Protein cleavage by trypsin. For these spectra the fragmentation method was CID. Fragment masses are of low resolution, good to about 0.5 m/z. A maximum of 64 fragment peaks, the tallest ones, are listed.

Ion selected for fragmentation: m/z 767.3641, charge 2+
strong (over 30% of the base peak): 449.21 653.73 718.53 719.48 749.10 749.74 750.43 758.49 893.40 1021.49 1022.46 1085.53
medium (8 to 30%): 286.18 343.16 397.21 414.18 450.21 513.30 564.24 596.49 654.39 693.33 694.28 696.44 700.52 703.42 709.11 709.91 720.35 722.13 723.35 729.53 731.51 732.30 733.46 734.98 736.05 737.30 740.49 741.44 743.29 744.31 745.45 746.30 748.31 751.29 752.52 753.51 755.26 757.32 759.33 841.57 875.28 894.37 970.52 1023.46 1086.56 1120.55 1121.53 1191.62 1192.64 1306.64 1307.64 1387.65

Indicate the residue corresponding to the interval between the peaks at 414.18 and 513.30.
It works out to 99.12, which fits valine (V) (residue mass 99.07).

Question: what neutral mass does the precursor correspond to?
In daltons, 1532.714, from (m/z − 1.00728) × 2.

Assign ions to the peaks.
449.21 -> y_4; 564.24 -> y_5 +D; 693.33 -> y_6 +E; 893.40 -> y_8 +EA; 1021.49 -> y_9 +K; 1120.55 -> y_10 +V; 1191.62 -> y_11 +A; 596.49 -> y_11²⁺; 1306.64 -> y_12 +D; 653.73 -> y_12²⁺; 343.16 -> b_3 +VQD; 414.18 -> b_4 +A; 513.30 -> b_5 +V; 841.57 -> b_8 +KEA; 970.52 -> b_9 +E; 1085.53 -> b_10 +D; 1387.65 -> b_13 +AC[+57.0215]A; 397.21 -> b_4-NH3; 758.49 -> precursor-H2O²⁺; 450.21 -> y_4 M+1; 894.37 -> y_8 M+1; 1022.46 -> y_9 M+1; 1086.56 -> b_10 M+1; 1121.53 -> y_10 M+1; 1192.64 -> y_11 M+1; 1307.64 -> y_12 M+1

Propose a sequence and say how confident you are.
VQDAVKEAEDAC[+57.0215]AK
Confidence in the match: high, 99%
Could also be: none close

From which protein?
Calvin cycle protein CP12, chloroplastic (CP12, A6Q0K5), residues 39 to 52; the same sequence is also encoded elsewhere (other genes: 1).

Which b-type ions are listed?
b3, b4, b5, b8, b9, b10 and b13.

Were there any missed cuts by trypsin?
After K6; 1 in total.

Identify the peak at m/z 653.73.
m/z: 653.73 | Ion: y_12²⁺ | Description: the last 12 residues (DAVKEAEDACAK), charge 2+